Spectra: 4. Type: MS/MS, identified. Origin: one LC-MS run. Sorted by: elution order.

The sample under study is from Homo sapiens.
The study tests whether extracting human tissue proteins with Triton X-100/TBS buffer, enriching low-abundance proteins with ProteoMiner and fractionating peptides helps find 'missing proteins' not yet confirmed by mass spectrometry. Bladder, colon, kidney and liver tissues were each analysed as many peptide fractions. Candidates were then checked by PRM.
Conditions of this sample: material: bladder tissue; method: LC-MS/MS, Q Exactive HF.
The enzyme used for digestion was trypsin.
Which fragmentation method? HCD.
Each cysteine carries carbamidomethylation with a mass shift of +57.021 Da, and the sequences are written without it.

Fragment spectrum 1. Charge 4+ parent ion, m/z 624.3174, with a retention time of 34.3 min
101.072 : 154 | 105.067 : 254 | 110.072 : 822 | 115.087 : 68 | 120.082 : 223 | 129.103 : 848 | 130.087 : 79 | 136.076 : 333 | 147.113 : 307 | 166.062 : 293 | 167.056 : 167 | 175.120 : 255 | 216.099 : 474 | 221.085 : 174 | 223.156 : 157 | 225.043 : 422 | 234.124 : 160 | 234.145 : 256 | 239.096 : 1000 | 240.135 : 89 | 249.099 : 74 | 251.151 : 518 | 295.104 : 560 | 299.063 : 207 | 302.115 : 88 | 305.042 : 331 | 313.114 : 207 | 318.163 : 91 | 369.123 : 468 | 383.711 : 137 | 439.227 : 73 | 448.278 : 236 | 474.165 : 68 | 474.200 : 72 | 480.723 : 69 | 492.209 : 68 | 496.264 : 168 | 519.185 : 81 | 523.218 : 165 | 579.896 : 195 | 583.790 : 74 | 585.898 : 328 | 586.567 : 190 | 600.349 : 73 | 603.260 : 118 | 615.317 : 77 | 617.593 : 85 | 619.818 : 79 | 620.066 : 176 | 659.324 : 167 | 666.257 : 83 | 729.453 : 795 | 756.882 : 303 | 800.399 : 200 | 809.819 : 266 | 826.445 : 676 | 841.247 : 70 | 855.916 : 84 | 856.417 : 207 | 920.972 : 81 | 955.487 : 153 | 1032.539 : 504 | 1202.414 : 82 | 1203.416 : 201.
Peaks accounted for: y1 +R = 175.120; y5 = 600.349; y7 +PE = 826.445; y8 +E = 955.487; y13^2 = 756.882; y14^2 +S = 800.399; y16^2 +LQ = 920.972; b6^2 = 383.711; y15-17^2 = 855.916; b2-17 = 249.099; b4-17 = 523.218; b5-18^2 = 318.163; b7-17^2 = 439.227; a1 = 101.072; parent-17^4 = 619.818; immonium H = 110.072; parent-17^4 M+1 = 620.066; y15-17^2 M+1 = 856.417
Proposed peptide: QHHHLLQSPVSHHEPESPQLR as its M+1 isotope - fairly high

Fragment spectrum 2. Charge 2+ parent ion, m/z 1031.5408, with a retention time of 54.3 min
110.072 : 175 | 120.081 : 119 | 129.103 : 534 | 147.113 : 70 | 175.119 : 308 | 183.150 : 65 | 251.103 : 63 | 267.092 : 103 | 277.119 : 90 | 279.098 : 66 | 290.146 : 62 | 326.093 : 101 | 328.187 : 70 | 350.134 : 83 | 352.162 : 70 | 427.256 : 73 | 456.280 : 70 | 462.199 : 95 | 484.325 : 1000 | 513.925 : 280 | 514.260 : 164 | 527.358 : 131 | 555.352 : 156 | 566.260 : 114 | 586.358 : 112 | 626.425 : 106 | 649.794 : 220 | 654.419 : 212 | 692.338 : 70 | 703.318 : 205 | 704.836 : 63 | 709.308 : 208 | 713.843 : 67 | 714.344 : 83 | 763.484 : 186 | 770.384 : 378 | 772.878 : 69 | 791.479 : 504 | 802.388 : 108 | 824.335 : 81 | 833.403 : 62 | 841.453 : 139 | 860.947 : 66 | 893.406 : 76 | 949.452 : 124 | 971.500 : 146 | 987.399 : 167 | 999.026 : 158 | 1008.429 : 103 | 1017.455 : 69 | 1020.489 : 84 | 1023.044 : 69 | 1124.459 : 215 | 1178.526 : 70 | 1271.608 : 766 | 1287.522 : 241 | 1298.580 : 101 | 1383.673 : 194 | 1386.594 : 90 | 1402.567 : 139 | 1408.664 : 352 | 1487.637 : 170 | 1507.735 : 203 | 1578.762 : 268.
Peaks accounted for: y1 +R = 175.119; y4 +PLV = 484.325; y7 +QND = 841.453; y11 = 1271.608; y12 +H = 1408.664; y12^2 = 704.836; y13 +V = 1507.735; b4 = 456.280; b5 +V = 555.352; b6 +V = 654.419; b7 +H = 791.479; b14 = 1578.762; a5 = 527.358; a6 = 626.425; a7 = 763.484; int. VDL = 328.187; int. VDLV = 427.256; immonium H = 110.072
Proposed peptide: KVDLVVHPSMDQNDPLVR - fairly high

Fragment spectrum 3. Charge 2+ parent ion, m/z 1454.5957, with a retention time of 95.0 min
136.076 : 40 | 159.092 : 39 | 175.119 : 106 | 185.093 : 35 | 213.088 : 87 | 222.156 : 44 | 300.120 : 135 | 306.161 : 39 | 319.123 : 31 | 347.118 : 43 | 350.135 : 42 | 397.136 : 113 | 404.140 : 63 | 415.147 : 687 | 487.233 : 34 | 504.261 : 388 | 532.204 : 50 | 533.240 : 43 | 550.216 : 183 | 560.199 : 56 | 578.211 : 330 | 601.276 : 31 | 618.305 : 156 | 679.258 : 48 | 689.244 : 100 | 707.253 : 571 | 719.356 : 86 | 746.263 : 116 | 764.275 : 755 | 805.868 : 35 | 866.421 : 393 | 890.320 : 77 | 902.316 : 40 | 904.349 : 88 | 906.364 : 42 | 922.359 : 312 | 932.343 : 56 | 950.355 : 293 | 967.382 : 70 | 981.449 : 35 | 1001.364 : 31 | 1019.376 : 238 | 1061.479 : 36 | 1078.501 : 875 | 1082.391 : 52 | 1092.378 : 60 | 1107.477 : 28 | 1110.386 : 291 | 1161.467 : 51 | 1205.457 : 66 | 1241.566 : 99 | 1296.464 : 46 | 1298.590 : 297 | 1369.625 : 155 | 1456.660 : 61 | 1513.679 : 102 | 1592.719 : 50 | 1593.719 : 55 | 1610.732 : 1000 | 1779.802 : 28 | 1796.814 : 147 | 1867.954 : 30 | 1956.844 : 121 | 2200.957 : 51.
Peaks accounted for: y1 +R = 175.119; y2 +M = 306.161; y4 +PT = 504.261; y5 +N = 618.305; y6 +T = 719.356; y7 +F = 866.421; y8 +D = 981.449; y9 +P = 1078.501; y10 +Y = 1241.566; y11 +G = 1298.590; y12 +A = 1369.625; y13 +S = 1456.660; y14 +G = 1513.679; y15 +P = 1610.732; y15^2 = 805.868; y16 +W = 1796.814; y17 +C = 1956.844; y4-17 = 487.233; y5-17 = 601.276; y9-17 = 1061.479; y15-18 = 1592.719; y15-17 = 1593.719; int. PD-28 = 185.093; int. PD = 213.088; int. WC-28 = 319.123; int. WC = 347.118; int. YEG = 350.135; int. GWC = 404.140; int. PGSAGY = 533.240; immonium Y = 136.076; immonium W = 159.092
Proposed peptide: [Acetyl]-DGSDYEGWCWPGSAGYPDFTNPTMR - fairly high

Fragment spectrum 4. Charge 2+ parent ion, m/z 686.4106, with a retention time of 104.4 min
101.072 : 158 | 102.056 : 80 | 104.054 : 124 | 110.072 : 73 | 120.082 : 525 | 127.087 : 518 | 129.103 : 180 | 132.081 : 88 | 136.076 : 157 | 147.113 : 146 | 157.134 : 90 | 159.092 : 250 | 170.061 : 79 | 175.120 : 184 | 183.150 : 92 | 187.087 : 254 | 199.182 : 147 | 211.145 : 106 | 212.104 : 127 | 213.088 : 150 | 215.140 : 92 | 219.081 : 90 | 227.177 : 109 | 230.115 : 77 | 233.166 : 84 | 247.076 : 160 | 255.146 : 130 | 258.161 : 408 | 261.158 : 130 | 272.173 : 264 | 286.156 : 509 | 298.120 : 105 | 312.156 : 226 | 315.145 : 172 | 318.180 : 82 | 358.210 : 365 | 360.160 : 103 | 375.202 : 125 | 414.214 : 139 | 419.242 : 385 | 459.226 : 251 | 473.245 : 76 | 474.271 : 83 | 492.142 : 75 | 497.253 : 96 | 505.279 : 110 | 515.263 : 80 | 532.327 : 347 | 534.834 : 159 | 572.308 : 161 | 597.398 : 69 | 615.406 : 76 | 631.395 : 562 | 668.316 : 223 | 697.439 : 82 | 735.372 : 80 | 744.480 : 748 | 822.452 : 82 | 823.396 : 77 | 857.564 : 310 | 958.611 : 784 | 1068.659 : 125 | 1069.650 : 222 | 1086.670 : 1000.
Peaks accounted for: y1 +R = 175.120; y2 +P = 272.173; y3 +F = 419.242; y4 +L = 532.327; y5 +V = 631.395; y6 +L = 744.480; y7 +L = 857.564; y8 +T = 958.611; y9 +Q = 1086.670; b2 +VW = 286.156; b3 +Q = 414.214; b4 +T = 515.263; y2-17 = 255.146; y9-18 = 1068.659; y9-17 = 1069.650; y9-18^2 = 534.834; b4-18 = 497.253; a2 = 258.161; int. LL-28 = 199.182; int. QT-18 = 212.104; int. TL = 215.140; int. LL = 227.177; int. QT = 230.115; int. WQ = 315.145; immonium Q = 101.072; immonium F = 120.082; immonium W = 159.092
Proposed peptide: VWQTLLVLFPR - high